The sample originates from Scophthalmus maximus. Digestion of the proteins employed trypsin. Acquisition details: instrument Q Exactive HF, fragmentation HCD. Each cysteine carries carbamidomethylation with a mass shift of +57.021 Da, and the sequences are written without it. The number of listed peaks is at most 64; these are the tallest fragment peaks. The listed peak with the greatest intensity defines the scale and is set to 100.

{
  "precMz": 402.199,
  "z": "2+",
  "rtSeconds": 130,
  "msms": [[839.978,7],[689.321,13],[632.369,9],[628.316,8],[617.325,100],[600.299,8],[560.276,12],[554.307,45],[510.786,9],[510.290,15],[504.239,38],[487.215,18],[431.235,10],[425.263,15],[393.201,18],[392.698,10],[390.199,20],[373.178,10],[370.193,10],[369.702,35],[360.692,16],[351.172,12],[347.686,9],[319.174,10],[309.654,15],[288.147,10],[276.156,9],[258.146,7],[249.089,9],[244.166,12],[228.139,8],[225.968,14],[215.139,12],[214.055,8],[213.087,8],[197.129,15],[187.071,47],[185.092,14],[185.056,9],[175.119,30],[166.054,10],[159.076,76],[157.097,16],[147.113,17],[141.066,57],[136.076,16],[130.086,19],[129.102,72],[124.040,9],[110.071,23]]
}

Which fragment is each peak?
147.113: y1
276.156: y2
390.199: y3
504.239: y4
617.325: y5
187.071: b2
129.102: y1-H2O
130.086: y1-NH3
258.146: y2-H2O
487.215: y4-NH3
600.299: y5-NH3
159.076: a2

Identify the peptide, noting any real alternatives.
GELNNEK
Estimated confidence: confident

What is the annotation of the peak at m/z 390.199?
At m/z 390.199: y3, corresponding to the last 3 residues (NEK), charge 1+.